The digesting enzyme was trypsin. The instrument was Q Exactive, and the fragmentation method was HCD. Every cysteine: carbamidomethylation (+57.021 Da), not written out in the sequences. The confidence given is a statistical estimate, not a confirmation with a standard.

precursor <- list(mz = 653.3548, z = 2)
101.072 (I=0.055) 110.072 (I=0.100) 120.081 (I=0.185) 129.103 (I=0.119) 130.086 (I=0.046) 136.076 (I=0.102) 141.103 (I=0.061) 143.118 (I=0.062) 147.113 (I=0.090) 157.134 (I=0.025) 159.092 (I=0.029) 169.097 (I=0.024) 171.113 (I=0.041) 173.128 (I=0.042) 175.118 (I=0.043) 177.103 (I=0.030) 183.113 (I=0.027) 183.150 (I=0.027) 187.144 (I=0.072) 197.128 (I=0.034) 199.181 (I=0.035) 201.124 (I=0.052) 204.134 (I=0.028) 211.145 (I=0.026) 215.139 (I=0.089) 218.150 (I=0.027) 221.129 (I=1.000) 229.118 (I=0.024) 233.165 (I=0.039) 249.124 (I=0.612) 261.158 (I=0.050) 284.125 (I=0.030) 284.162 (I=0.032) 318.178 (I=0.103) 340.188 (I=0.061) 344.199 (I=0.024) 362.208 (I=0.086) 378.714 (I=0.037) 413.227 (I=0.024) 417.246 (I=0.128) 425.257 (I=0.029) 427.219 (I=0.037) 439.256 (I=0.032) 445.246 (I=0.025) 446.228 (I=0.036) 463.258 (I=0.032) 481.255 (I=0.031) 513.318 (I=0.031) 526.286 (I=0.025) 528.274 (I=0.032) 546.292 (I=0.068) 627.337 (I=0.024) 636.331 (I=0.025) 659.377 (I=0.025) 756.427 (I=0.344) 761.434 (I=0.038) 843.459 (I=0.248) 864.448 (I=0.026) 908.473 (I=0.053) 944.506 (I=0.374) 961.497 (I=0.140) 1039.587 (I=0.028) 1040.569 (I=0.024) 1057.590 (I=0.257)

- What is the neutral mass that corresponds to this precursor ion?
  By the relation M = (m/z − 1.00728) × 2, M is 1304.695 Da.

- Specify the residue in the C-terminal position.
  K (lysine).

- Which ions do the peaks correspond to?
  147.113: y1 +K
261.158: y2 +N
318.178: y3 +G
417.246: y4 +V
546.292: y5 +E
659.377: y6 +L
756.427: y7 +P
378.714: y7++
843.459: y8 +S
944.506: y9 +T
1057.590: y10 +L
249.124: b2 +TF
362.208: b3 +L
463.258: b4 +T
129.103: y1-H2O
130.086: y1-NH3
528.274: y5-H2O
413.227: y8-H2O++
1039.587: y10-H2O
1040.569: y10-NH3
344.199: b3-H2O
445.246: b4-H2O
221.129: a2
183.150: int(PL-CO)
187.144: int(LT-CO)
197.128: int(LT-H2O)
201.124: int(EV-CO)
211.145: int(PL)
215.139: int(LT)
229.118: int(EV)
340.188: int(PLE)
427.219: int(SPLE)
439.256: int(PLEV)
120.081: immonium F

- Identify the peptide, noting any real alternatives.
  TFLTSPLEVGNK
Conf.: near certain, 99%

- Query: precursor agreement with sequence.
  Theoretical m/z = 653.3561, thus error = -2.0 ppm.

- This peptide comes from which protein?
  Rap guanine nucleotide exchange factor 6 (RAPGEF6, A0A8V0YWD7, Gallus gallus), residues 451 to 462.

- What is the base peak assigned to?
  The ion observed at m/z 221.129 is a2. It represents the first 2 residues (TF), charge 1+, minus CO.